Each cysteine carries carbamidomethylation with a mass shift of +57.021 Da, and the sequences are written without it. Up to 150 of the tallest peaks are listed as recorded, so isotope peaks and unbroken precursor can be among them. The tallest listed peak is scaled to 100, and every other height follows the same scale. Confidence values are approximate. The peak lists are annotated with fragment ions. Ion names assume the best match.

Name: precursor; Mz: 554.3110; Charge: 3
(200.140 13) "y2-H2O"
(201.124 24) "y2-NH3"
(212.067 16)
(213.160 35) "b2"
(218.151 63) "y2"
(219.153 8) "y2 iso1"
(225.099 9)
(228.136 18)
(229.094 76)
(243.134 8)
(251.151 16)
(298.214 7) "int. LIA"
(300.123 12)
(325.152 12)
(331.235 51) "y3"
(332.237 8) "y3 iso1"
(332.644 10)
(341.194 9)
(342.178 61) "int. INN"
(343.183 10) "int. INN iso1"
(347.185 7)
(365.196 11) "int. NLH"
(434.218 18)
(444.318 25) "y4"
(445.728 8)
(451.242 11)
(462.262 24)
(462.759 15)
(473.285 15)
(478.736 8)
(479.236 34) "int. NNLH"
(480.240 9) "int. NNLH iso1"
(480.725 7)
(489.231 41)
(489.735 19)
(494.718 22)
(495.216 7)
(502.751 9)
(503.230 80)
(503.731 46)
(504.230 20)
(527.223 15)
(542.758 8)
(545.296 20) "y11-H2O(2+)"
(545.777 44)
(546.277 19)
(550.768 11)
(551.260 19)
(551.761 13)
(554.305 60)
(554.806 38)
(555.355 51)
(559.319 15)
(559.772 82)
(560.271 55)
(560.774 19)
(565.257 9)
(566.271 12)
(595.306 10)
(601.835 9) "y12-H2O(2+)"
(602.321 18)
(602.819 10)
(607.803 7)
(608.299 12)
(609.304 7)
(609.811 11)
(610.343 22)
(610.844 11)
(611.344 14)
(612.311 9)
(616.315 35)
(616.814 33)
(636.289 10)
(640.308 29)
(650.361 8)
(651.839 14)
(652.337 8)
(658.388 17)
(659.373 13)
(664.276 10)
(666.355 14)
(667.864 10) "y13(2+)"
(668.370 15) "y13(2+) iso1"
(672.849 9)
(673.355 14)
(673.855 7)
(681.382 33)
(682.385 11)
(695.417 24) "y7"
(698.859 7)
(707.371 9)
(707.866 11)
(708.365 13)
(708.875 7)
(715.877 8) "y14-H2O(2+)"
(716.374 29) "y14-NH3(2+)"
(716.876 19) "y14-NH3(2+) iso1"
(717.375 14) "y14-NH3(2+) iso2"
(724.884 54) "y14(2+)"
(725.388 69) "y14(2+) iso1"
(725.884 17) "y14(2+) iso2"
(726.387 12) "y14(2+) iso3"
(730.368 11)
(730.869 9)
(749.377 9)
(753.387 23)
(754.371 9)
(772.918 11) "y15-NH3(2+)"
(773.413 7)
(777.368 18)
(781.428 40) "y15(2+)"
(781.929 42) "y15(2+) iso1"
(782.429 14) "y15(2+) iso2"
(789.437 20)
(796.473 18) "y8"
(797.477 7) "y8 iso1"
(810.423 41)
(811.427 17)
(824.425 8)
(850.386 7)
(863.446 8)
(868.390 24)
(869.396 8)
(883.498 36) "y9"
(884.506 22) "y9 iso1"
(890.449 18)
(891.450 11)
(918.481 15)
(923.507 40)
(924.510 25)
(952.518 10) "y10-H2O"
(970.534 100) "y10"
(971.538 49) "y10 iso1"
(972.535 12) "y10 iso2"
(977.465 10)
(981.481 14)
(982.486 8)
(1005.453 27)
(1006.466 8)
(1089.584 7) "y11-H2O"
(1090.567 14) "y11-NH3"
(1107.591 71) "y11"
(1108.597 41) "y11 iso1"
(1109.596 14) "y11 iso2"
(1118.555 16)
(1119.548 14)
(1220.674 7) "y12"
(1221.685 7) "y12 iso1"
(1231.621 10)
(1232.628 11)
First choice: VINNLHSSTGGHLIAK (99%)
Mods: none; Monoisotopic mass: 1659.9057 Da; Mass error: +3.3 ppm; Protein match: Apolipophorin isoform X1 (LOC113521068, A0A6J1X726); Protein positions: 870-885; Organism: Galleria mellonella; Neutral mass: 1659.911 Da; Residues the ladder does not order: G10-H12, A15-K16

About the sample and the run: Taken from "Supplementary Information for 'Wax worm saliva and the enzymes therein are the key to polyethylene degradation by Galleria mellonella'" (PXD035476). The sample analysed here came from Galleria mellonella. Sample conditions: material: saliva; time: larva; medium: beeswax. The proteins had been digested by trypsin. Spectra were acquired on Q Exactive HF.